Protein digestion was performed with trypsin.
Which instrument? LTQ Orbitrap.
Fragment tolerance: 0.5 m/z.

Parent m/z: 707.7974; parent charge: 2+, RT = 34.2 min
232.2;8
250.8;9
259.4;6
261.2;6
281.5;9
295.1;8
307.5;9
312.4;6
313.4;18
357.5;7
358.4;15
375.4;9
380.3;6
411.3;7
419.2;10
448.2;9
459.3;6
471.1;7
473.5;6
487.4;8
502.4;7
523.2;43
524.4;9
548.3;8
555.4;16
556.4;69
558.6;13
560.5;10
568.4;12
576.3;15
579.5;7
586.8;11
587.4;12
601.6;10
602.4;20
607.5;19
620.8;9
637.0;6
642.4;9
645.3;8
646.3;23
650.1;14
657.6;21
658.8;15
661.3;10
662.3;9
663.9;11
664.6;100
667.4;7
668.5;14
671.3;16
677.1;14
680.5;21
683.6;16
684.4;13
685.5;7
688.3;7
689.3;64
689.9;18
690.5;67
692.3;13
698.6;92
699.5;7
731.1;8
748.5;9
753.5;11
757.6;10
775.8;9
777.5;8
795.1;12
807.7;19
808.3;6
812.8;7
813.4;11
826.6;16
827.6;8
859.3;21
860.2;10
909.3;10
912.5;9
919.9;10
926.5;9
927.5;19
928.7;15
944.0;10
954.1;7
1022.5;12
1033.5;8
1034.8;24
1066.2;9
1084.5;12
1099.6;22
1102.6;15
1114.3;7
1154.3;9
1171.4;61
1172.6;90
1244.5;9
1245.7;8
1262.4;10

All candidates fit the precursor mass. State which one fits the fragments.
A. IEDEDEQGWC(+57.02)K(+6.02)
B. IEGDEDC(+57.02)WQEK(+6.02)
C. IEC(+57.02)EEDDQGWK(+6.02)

Option: A; peptide: IEDEDEQGWC(+57.02)K(+6.02). Ion types: b and y; matched: 14 for A, 5 for B and 6 for C.

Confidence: 0.99
Marked peaks: 313.4 = y2, 556.4 = y4, 813.4 = y6, 1172.6 = y9, 358.4 = b3, 487.4 = b4, 602.4 = b5, 859.3 = b7, 1102.6 = b9, 1262.4 = b10, 295.1 = y2-18, 667.4 = y5-17, 1084.5 = b9-18, 459.3 = a4, 698.6 = precursor-18(2+), 860.2 = b7 isotope